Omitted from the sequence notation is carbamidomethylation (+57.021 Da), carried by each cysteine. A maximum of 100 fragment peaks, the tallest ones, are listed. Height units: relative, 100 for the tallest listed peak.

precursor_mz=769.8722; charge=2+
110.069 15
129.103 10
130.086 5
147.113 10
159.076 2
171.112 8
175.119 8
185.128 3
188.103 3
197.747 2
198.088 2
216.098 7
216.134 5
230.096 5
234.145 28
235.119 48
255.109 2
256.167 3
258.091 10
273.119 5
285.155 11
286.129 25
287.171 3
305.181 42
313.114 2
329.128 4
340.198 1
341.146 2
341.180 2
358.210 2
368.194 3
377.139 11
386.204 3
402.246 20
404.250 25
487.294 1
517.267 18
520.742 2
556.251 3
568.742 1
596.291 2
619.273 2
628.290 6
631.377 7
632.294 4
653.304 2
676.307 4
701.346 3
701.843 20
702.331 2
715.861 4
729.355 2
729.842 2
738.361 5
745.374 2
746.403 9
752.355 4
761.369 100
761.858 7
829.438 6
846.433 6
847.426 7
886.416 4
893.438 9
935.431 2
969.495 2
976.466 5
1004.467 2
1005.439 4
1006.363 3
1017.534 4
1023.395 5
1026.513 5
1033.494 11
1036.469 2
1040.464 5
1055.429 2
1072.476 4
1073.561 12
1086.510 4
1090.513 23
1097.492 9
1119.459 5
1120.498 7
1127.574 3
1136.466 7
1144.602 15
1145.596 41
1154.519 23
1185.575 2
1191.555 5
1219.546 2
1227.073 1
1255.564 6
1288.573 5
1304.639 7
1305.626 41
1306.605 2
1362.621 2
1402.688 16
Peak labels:
- 175.119: y1 +R
- 402.246: y3 +VQ
- 517.267: y4 +D
- 632.294: y5 +D
- 745.374: y6 +I
- 846.433: y7 +T
- 1073.561: y10 +GGL
- 1144.602: y11 +A
- 1304.639: y12 +C
- 701.346: y13(2+) +P
- 235.119: b2 +HP
- 1127.574: y11-17
- 377.139: b3-18
- 1004.467: b10-18
- 761.369: parent-17(2+)
- 329.128: int. PCA
- 556.251: int. PCAGGL
- 110.069: H immonium
Match: HPCAGGLTIDDVQR
How sure: 0.99
PTMs: only the fixed ones | Precursor mass error: -0.6 ppm | Matched intensity: 32% | Cleavages seen: 10 of 13 | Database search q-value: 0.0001 | Protein: UDENN domain-containing protein (SMACR_09128, A0A8S8ZGG5) | Residues: 460-473 | Protein's organism: Sordaria macrospora
Further peaks fit a co-eluting peptide: IGNTGGM(+15.99)M(+15.99)DNIVASK/2 at m/z 770.36, with y1 147.113, b2 171.112, y2 234.145, b3 285.155, y3 305.181, b4 386.204, y4 404.250, y6 631.377, y7 746.403, y8 893.438, y10 1097.492, b11 1136.466, y11 1154.519, y12 1255.564

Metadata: This one is from Sordaria macrospora. Experimental condition: strain: R19027 (wild type); genotype: wild type; genome: PRJNA391581; material: mycelium; time: 7 days; medium: BMM liquid medium; method: trypsin digestion, pH 8. Digestion of the proteins employed trypsin.